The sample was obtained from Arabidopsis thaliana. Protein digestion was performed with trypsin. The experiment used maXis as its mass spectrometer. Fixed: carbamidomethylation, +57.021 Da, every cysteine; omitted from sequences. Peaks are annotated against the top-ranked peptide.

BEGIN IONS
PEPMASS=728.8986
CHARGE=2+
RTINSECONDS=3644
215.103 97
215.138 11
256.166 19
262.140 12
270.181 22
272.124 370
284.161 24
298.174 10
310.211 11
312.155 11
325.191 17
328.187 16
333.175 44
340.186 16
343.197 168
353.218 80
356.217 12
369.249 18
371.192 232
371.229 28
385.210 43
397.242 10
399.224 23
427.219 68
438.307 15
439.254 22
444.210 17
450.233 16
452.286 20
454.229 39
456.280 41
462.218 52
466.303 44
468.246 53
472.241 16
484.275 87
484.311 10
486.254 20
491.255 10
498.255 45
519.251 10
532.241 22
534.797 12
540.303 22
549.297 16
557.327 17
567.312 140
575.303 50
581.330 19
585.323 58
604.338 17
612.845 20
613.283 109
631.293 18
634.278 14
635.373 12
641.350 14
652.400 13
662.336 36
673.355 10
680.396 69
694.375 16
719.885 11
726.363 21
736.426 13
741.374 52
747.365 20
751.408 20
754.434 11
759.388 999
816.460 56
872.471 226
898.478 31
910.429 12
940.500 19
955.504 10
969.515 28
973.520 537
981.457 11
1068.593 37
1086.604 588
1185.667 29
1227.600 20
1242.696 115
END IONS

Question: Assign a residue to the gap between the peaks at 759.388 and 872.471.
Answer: For a gap of 113.083, the match is leucine or isoleucine (L/I), with residue mass 113.084.

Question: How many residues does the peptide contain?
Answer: Peptide length = 14 residues.

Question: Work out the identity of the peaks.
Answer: [(262.140, "y2"), (333.175, "y3"), (462.218, "y4"), (575.303, "y5"), (662.336, "y6"), (759.388, "y7"), (872.471, "y8"), (973.520, "y9"), (1086.604, "y10"), (1185.667, "y11"), (1242.696, "y12"), (215.103, "b2"), (272.124, "b3"), (371.192, "b4"), (484.275, "b5"), (585.323, "b6"), (444.210, "y4-H2O"), (741.374, "y7-H2O"), (955.504, "y9-H2O"), (1068.593, "y10-H2O"), (534.797, "y10-H2O++"), (612.845, "y12-H2O++"), (567.312, "b6-H2O"), (680.396, "b7-H2O"), (343.197, "a4"), (456.280, "a5"), (557.327, "a6"), (215.138, "internal LT"), (256.166, "internal VGV"), (270.181, "internal GVL"), (298.174, "internal IPS"), (369.249, "internal VGVL"), (371.229, "internal GVLT"), (399.224, "internal TIPS"), (427.219, "internal PSLE"), (498.255, "internal PSLEA"), (613.283, "internal PSLEAD")]

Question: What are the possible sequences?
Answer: DVGVLTIPSLEADK
ID confidence: high, 99%